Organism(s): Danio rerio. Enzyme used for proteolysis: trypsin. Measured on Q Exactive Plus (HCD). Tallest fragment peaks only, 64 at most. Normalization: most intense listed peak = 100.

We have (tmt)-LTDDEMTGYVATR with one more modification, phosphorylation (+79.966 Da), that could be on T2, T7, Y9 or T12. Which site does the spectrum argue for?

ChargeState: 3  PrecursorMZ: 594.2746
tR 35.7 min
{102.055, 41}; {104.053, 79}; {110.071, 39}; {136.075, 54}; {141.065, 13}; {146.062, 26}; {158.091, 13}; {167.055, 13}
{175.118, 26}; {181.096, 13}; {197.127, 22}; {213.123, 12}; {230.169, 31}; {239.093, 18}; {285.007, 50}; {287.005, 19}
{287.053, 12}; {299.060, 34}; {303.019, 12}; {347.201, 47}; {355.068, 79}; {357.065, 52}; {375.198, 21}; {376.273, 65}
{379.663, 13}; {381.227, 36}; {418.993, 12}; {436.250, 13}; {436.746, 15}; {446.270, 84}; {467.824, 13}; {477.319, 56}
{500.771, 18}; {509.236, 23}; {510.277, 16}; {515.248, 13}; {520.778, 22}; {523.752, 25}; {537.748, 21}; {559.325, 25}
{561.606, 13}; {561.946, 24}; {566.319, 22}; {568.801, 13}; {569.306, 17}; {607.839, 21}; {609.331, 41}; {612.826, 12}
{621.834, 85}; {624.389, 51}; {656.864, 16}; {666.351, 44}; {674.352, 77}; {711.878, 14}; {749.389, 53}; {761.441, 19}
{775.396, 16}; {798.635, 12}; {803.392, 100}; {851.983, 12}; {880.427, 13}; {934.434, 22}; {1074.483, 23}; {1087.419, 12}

Answer: T7 ((tmt)-LTDDEMT(ph)GYVATR). Fits T7, not Y9: y5 at 609.331 and y6 at 666.351. Compatible with b3 at 559.325, b4 at 674.352 and b5 at 803.392: T7. Not compatible: T2. The assignment to T7 agrees with y3 at 347.201, y4 at 446.270 and y6 at 666.351, while the assignment to T12 does not.

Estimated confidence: confident, 99%
Fragment assignments:
102.055 → immonium E
104.053 → immonium M
136.075 → immonium Y
158.091 → y1-NH3
175.118 → y1
230.169 → whole tag
347.201 → y3
375.198 → y7-H3PO4++
446.270 → y4
559.325 → b3
561.606 → parent-H3PO4+++
561.946 → parent-H3PO4+++ M+1
609.331 → y5
666.351 → y6
674.352 → b4
749.389 → y7-H3PO4
775.396 → a5
803.392 → b5
880.427 → y8-H3PO4
934.434 → b6
1074.483 → b8-H3PO4